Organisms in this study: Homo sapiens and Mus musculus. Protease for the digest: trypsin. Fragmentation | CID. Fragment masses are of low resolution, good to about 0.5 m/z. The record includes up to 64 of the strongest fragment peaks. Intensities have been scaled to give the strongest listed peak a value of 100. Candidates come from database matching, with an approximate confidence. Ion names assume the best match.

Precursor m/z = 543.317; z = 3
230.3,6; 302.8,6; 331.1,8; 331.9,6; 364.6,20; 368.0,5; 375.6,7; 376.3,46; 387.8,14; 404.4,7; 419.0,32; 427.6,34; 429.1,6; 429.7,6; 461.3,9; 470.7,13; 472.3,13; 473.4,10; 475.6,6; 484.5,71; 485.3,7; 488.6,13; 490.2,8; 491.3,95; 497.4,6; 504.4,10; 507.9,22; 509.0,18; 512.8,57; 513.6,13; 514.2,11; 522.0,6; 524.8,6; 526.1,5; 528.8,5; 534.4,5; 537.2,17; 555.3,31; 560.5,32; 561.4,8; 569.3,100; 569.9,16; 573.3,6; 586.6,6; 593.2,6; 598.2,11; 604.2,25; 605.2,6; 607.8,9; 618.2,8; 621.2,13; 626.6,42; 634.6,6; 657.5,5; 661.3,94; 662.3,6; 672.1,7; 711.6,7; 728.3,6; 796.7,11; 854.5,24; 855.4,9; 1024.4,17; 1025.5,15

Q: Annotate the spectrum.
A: 376.3 = y1, 491.3 = y2, 302.8 = y3^2, 661.3 = y4, 331.1 = y4^2, 387.8 = y5^2, 461.3 = y6^2, 854.5 = b8, 427.6 = b8^2, 484.5 = b9^2, 1024.4 = b10, 512.8 = b10^2, 569.3 = b11^2, 626.6 = b12^2, 560.5 = b11-H2O^2, 604.2 = y3 or y9^2, 662.3 = y4 13C, 855.4 = b8 13C

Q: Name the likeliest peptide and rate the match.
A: HNIGIATFIGLDK(+229.16)
Conf.: secure

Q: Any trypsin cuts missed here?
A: None present.

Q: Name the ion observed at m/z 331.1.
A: At m/z 331.1 the ion is y4^2, which denotes the last 4 residues (GLDK), charge 2+.